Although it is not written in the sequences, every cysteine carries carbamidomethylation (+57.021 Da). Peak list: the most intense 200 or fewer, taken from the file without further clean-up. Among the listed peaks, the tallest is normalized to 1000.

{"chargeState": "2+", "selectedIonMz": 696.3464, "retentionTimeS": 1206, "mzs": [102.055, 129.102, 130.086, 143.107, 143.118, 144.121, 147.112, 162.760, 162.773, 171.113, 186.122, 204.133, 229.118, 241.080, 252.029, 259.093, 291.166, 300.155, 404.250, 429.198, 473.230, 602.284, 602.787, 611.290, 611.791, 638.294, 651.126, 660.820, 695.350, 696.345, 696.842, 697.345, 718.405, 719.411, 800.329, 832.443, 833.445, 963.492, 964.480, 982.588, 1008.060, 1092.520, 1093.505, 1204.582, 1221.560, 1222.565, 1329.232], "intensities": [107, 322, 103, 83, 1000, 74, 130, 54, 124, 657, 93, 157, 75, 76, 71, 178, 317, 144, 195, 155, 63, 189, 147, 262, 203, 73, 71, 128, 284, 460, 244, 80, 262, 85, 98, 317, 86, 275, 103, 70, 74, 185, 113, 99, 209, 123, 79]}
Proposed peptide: AVEEMNGKEISGK
Estimated probability: 99%
Calculated monoisotopic mass: 1390.6762 Da; Explained intensity: 83%; Order taken from the database: G7-E9
Ions assigned: E immonium at 102.055, y1-H2O at 129.102, y1-NH3 at 130.086, a2 at 143.118, a2 isotope at 144.121, y1 at 147.112, b2 at 171.113, y2-H2O at 186.122, y2 at 204.133, internal VE at 229.118, internal EE-H2O at 241.080, internal EE at 259.093, y3 at 291.166, b3 at 300.155, y4 at 404.250, b4 at 429.198, y11-H2O++ at 602.284, y11-H2O++ isotope at 602.787, y11++ at 611.290, y11++ isotope at 611.791, y12++ at 660.820, prec++ at 696.345, prec++ isotope at 696.842, prec++ 2nd isotope at 697.345, y7 at 718.405, y7 isotope at 719.411, y8 at 832.443, y8 isotope at 833.445, y9 at 963.492, y10 at 1092.520, y11 at 1221.560, y11 isotope at 1222.565

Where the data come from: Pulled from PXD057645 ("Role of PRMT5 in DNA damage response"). Organism: Homo sapiens. Conditions of this sample: treatment: untreated. Proteins were cut into peptides with trypsin. Tandem mass spectra were obtained on Orbitrap Exploris 240 by means of HCD fragmentation.